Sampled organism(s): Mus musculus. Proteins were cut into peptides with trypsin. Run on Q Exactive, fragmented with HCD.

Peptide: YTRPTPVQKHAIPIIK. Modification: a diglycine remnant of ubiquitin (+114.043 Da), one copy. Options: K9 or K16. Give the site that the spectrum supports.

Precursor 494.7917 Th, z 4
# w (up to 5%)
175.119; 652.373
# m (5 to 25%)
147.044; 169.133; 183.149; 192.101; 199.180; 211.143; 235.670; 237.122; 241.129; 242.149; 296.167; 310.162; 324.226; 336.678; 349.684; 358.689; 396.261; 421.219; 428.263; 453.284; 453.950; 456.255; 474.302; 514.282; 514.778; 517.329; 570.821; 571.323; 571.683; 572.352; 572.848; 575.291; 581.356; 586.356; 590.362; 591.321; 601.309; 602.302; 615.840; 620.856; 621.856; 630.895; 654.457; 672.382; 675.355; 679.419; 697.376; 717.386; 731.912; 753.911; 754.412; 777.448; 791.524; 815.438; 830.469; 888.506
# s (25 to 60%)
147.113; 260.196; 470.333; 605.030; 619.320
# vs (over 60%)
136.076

Checked against y1 at 147.113, y2 at 260.196 and y4 at 470.333: K9 fits, no fit for K16. The modification is placed on K9, which gives YTRPTPVQK(+114.04)HAIPIIK.

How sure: 99%
Assigned peaks: 136.076 imm(Y), 147.113 y1, 183.149 int. IP-CO, 211.143 int. IP, 235.670 y4++, 237.122 a2, 260.196 y2, 310.162 b5++, 324.226 int. IPI, 349.684 b6-H2O++, 358.689 b6++, 396.261 y7++, 421.219 b3, 453.284 y11+++, 456.255 int. TRPT, 470.333 y4, 517.329 y8++, 572.848 y9-NH3++, 581.356 y9++, 591.321 a5, 601.309 b5-H2O, 605.030 y15+++, 619.320 b5, 630.895 y10++, 654.457 y6, 679.419 y11++, 697.376 b11++, 753.911 b12++, 754.412 b12++ M+1, 815.438 b7